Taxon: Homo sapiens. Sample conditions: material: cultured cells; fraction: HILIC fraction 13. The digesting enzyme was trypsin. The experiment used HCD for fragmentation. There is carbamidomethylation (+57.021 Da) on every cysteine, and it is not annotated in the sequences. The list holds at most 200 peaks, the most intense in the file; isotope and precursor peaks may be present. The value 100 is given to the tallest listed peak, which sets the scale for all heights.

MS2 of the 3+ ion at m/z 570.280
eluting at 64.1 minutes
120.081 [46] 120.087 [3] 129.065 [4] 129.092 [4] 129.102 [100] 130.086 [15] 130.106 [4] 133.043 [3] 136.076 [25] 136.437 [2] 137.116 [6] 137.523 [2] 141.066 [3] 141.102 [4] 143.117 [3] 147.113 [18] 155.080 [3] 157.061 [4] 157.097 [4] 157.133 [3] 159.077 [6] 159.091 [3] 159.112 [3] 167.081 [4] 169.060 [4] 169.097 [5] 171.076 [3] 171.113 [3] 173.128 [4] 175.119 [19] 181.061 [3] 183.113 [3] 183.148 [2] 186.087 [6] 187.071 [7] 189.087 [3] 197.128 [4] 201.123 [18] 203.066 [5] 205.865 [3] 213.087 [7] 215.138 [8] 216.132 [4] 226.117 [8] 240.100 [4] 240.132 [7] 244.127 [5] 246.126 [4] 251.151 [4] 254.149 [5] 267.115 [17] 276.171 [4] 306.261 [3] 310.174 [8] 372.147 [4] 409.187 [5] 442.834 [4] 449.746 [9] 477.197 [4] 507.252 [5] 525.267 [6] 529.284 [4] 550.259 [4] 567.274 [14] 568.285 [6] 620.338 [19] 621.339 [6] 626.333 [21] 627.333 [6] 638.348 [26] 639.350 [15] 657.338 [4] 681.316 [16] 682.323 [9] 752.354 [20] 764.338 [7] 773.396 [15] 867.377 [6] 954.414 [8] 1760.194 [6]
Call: EGLDKLVSDANEQYK, 90%
Mods: none
Molecular formula: C73H117N19O28
Calculated mass: 1707.8315 Da
Matched intensity: 44%
Protein's organism: Homo sapiens
Measured neutral mass: 1707.818 Da
Stretches of unproven order: E1-G2, L3-V7, E12-Q13
Marked peaks:
129.102  y1-18
130.086  y1-17
130.106  y1-18 isotope
136.076  immonium Y
147.113  y1
159.077  a2
169.060  b2-18
187.071  b2
310.174  y2
372.147  internal NEQ
525.267  b5-18
567.274  y4
638.348  b6-18
639.350  b6-18 isotope
681.316  y5
682.323  y5 isotope
752.354  y6
867.377  y7
954.414  y8